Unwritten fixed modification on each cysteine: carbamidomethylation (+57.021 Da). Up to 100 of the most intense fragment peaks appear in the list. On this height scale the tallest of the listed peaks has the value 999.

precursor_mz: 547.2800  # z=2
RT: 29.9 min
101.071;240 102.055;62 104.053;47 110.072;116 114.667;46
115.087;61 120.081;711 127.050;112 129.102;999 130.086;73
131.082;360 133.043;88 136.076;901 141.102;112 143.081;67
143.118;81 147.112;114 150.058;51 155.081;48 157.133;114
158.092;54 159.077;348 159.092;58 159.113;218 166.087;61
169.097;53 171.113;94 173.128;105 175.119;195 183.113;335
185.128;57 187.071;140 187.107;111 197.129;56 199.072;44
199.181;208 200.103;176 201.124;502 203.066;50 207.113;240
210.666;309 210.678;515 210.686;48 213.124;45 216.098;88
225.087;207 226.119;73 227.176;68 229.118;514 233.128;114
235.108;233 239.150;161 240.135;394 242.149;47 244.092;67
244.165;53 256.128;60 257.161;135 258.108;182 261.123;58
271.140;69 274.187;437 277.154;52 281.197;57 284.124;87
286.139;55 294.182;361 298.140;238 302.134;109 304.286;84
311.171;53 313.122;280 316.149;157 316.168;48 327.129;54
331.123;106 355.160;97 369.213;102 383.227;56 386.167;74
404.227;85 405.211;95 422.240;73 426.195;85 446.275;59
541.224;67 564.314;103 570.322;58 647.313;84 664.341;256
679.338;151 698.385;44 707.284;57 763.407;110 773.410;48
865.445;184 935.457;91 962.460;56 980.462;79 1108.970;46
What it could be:
#1 LDSVDAAQKF [99%]
Mods: none
Chemical formula: C48H76N12O17
Monoisotopic mass: 1092.5451 Da
Explained intensity: 28%
Cleavages seen: 8 of 9
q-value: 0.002
Specificity: one end was not made by the enzyme
Order not fixed by the main ion series: none
Fragment assignments: imm(F) = 120.081 | b2 = 229.118 | a2 = 201.124 | y2 = 294.182 | imm(Q) = 101.071 | b3-H2O = 298.140 | y8 = 865.445 | int DAA = 258.108 | b3 = 316.149 | y6 = 679.338 | int DSV = 302.134 | y5 = 564.314 | y3-NH3 = 405.211 | int DSV-H2O = 284.124 | y3-H2O = 404.227 | y9 = 980.462 | int DAAQ = 386.167 | y3 = 422.240 | int AAQ = 271.140 | y1 = 166.087 | y9-H2O = 962.460 | int VDA = 286.139 | y2-NH3 = 277.154

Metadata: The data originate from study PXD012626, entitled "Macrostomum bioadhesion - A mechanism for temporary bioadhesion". Organism: Macrostomum lignano. Sample details: strain: DV1. Enzyme: trypsin. Fragment spectra were generated by HCD and measured on Q Exactive.